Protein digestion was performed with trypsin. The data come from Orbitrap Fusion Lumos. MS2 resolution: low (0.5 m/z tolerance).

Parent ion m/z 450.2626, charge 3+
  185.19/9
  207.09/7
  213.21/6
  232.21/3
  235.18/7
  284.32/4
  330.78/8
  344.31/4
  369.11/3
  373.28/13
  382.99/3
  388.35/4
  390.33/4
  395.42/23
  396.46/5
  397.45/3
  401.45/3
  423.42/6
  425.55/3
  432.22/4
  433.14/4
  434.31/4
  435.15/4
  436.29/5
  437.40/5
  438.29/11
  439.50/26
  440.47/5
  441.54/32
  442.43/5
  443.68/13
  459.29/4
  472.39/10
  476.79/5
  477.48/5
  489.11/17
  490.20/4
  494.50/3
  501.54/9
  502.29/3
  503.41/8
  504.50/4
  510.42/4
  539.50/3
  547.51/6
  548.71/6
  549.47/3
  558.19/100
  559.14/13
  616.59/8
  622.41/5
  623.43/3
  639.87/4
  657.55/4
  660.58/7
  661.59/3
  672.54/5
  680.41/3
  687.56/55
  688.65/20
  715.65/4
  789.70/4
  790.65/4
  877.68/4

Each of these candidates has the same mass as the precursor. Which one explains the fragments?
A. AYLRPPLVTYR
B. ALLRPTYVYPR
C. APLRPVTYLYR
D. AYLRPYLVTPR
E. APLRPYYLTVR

AYLRPYLVTPR, candidate D. Looking at matched b and y ions, we get 7 for A, 4 for B, 3 for C, 13 for D and 2 for E.

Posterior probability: 99%
Peak labels:
235.18	b2
373.28	y3
423.42	y7(2+)
439.50	b7(2+)
472.39	y4
489.11	b8(2+)
501.54	y8(2+)
558.19	y9(2+)
877.68	b7